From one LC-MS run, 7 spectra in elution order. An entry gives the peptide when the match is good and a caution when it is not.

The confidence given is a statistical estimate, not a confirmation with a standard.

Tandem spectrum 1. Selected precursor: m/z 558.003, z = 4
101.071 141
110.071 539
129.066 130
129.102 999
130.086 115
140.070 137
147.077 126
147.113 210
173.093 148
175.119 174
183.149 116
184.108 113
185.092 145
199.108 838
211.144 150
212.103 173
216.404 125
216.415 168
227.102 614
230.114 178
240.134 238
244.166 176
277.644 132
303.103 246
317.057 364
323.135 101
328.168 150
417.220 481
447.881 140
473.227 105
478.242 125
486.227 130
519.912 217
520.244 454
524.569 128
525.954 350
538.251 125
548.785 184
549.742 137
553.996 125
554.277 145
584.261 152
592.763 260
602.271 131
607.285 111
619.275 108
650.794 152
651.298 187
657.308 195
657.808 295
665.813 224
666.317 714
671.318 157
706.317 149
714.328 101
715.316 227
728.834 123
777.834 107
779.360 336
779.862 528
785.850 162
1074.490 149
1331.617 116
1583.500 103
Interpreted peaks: a1 = 101.071; H immonium = 110.071; y1 = 175.119; b2-H2O = 212.103; b2 = 230.114; y5^2+ = 277.644; y6^2+ = 328.168; y4 = 417.220; y12^3+ = 447.881; y13^3+ = 486.227; y5 = 554.277; y11^2+ = 607.285; y12^2+ = 671.318; y13^2+ = 728.834; y14^2+ = 785.850
Hits: {"QTQEATNDQN(+0.98)RGTETHGQGR": "80%"}

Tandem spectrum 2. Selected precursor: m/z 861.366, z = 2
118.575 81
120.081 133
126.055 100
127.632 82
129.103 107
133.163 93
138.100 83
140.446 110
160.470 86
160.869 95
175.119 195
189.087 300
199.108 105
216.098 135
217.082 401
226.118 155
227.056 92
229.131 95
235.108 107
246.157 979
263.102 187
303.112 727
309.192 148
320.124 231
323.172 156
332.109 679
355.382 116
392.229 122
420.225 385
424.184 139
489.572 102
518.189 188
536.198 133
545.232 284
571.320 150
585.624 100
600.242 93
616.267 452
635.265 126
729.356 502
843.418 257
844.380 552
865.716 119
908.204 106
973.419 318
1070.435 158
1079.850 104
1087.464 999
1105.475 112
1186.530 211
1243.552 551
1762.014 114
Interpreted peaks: F immonium = 120.081; y1 = 175.119; a2 = 189.087; b2 = 217.082; y2-NH3 = 229.131; int. DF-CO = 235.108; y2 = 246.157; int. DF = 263.102; int. DFG = 320.124; b3 = 332.109; b5-H2O = 518.189; b5 = 536.198; y5 = 545.232; y6 = 616.267; b6 = 635.265; y7 = 729.356; y8 = 844.380; y9 = 973.419; y10-NH3 = 1070.435; y10 = 1087.464; y11 = 1186.530; y12 = 1243.552
Hits: {"SEDFGVNEDLADS(-18.01)DAR": "30%", "SEDFGVNEDLAD(-18.01)SDAR": "30%", "SEDFGVNEDLADSD(-18.01)AR": "30%"}
The fragments leave the site open.

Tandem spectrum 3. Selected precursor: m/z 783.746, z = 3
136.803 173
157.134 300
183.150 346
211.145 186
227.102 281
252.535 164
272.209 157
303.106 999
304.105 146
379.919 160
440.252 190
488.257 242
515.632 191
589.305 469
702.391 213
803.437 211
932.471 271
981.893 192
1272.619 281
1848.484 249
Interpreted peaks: a2 = 157.134; y4 = 488.257; y5 = 589.305; y6 = 702.391; y7 = 803.437; y8 = 932.471; y12 = 1272.619
Hits: {"ALPITQ(+0.98)PTPRGGPEETITQQGR selected as M+1": "80%", "ALPITQPTPRGGPEETITQQGR selected as M+2": "10%"}
A deamidated peptide is hard to tell from a heavier isotope of the unmodified one.

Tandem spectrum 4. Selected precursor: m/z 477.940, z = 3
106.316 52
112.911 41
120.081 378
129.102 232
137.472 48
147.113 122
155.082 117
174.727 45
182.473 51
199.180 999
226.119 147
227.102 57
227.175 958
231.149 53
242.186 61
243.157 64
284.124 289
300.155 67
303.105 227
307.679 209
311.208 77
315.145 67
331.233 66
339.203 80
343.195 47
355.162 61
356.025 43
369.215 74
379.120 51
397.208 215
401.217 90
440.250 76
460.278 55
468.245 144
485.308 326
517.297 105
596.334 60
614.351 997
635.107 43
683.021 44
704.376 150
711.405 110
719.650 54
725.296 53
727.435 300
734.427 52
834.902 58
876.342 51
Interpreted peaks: F immonium = 120.081; y1-H2O = 129.102; y1 = 147.113; int. PGA = 226.119; y2-H2O = 242.186; y5^2+ = 243.157; int. EPG = 284.124; y6^2+ = 307.679; b3-H2O = 315.145; y3 = 331.233; int. PGAI = 339.203; int. EPGA = 355.162; b7-NH3^2+ = 401.217; y5 = 485.308; y6-H2O = 596.334; y6 = 614.351; b6-NH3 = 704.376; y7 = 711.405
Hits: {"QGFIKFPEPGAIK": "85%"}

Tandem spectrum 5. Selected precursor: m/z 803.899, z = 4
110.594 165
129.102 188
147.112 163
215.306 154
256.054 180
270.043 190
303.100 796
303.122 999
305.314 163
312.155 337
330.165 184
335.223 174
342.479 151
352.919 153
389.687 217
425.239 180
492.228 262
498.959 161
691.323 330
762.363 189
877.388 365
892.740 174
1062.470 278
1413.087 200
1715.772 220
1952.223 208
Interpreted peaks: y1-H2O = 129.102; y1 = 147.112; b3-H2O = 312.155; b3 = 330.165; b4-H2O = 425.239; y4 = 492.228; y6 = 691.323; y7 = 762.363; y8 = 877.388; y10 = 1062.470
Hits: {"ETVILRLDQGN(+0.98)LHTSVSSAQGQDAAQSEEK": "35%", "ETVILRLDQ(+0.98)GNLHTSVSSAQGQDAAQSEEK": "10%", "ETVILRLDQGNLHTSVSSAQ(+0.98)GQDAAQSEEK": "5%", "ETVILRLDQGNLHTSVSSAQGQDAAQSEEK selected as M+1": "5%"}
A deamidated peptide is hard to tell from a heavier isotope of the unmodified one.

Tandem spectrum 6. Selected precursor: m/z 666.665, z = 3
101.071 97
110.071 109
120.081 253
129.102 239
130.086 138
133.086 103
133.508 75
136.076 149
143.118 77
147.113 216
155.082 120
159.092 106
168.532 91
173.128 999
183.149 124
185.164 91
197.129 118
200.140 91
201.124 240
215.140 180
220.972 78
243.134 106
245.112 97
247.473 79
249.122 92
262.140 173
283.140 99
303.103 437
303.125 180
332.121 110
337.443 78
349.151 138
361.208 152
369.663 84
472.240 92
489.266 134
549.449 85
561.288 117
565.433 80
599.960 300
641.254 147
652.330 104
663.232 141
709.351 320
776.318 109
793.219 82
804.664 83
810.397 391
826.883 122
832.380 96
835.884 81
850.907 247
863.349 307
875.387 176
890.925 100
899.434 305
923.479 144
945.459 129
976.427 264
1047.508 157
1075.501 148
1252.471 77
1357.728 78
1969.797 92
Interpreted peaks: Q immonium = 101.071; y1-H2O = 129.102; y1-NH3 = 130.086; Y immonium = 136.076; y1 = 147.113; int. PG = 155.082; a2 = 173.128; int. LT-H2O = 197.129; b2 = 201.124; int. LT = 215.140; y2-NH3 = 245.112; y2 = 262.140; int. PGQ = 283.140; int. GYQ = 349.151; y3 = 361.208; y4-NH3 = 472.240; y4 = 489.266; y16^3+ = 599.960; y5 = 652.330; int. PGQNE(+21.98)D = 663.232; y6 = 709.351; y7 = 810.397; y15^2+ = 850.907; b8 = 863.349; y16-NH3^2+ = 890.925; y16^2+ = 899.434; y8 = 923.479; b9 = 976.427; a10 = 1047.508; b10 = 1075.501
Hits: {"SLPGQNEDLVLTGYQVDK and a sodium ion in place of a proton (+21.982 Da), position not fixed by the fragments": "90%"}

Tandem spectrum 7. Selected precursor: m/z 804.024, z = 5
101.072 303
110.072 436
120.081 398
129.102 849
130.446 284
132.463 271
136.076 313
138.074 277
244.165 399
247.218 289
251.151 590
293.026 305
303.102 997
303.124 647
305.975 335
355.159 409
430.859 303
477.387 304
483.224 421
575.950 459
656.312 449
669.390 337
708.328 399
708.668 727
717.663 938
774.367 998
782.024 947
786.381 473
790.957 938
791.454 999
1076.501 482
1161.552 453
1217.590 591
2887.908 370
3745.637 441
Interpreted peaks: Q immonium = 101.072; H immonium = 110.072; y1-H2O = 129.102; b2 = 251.151; int. PEQ = 355.159; int. PEQQ = 483.224; b11-H2O^2+ = 656.312; y11-NH3^2+ = 669.390; b18^3+ = 717.663; b20^3+ = 774.367; b13^2+ = 786.381; y13^2+ = 790.957; y13^2+ M+1 = 791.454; b21^2+ = 1217.590
Hits: {"HLEQQEGQLEHLEHQEGQLGLPEQQVLQLKQLEK selected as M+2": "55%"}

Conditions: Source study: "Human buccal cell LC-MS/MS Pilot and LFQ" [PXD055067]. Organism(s): Homo sapiens. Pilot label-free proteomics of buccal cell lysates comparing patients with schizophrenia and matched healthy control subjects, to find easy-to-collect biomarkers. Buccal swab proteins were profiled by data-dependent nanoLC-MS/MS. The sample: material: buccal epithelial cells; clinical group: healthy control. Proteins were cut into peptides with trypsin. Instrument = Q Exactive HF-X; fragmentation = HCD.